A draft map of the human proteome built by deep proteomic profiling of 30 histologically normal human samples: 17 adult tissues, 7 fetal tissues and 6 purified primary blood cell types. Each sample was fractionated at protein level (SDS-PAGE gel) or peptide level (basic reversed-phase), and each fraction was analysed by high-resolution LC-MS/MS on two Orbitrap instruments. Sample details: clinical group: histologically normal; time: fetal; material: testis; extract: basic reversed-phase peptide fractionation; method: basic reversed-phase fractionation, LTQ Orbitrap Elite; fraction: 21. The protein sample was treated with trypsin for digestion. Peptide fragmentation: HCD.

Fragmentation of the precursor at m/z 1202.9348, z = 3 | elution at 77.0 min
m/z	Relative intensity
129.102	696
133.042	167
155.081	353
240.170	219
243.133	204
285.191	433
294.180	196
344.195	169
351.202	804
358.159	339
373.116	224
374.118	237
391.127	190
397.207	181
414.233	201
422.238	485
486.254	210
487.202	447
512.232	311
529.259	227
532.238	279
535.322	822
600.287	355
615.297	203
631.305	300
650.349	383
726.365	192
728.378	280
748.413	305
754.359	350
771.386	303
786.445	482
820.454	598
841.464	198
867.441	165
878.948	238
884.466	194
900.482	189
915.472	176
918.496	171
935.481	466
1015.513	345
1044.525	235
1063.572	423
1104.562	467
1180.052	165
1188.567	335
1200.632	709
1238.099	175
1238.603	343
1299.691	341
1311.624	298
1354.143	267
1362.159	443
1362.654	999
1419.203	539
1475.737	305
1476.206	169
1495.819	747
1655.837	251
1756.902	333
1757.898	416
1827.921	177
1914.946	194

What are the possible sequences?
{"[Carbamyl]-KIEDELITFVC[Carbamidomethyl]ETASATC[Carbamidomethyl]PVVHKDGIDLAGFK": "high"}

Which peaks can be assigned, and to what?
y2 294.180
y3 351.202
y4 422.238
y5 535.322
y6 650.349
y8 820.454
y9 935.481
y10 1063.572
y11 1200.632
y12 1299.691
y14 1495.819
y14++ 748.413
y15 1655.837
y16 1756.902
y16++ 878.948
y17 1827.921
y22++ 1188.567
y23++ 1238.099
y24++ 1311.624
y25++ 1362.159
b2 285.191
b3 414.233
b4 529.259
b6 771.386
b7 884.466
y1-H2O 129.102
y22-NH3++ 1180.052
b3-NH3 397.207
b4-NH3 512.232
b6-NH3 754.359
b7-NH3 867.441
int. IE 243.133
int. IED 358.159
int. C[Carbamidomethyl]ET-H2O 373.116
int. EDE 374.118
int. C[Carbamidomethyl]ET 391.127
int. IEDE 487.202
imm C(cam) 133.042
y23++ isotope 1238.603
y25++ isotope 1362.654
y16 isotope 1757.898

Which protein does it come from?
Collagen alpha-1(XIV) chain (COL14A1, Q05707), residues 1200 to 1231.

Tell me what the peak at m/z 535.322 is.
m/z 535.322 represents y5, namely the last 5 residues (LAGFK), charge 1+.

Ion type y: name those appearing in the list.
y2, y3, y4, y5, y6, y8, y9, y10, y11, y12, y14, y15, y16, y17, y22, y23, y24 and y25.

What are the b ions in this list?
b2, b3, b4, b6 and b7.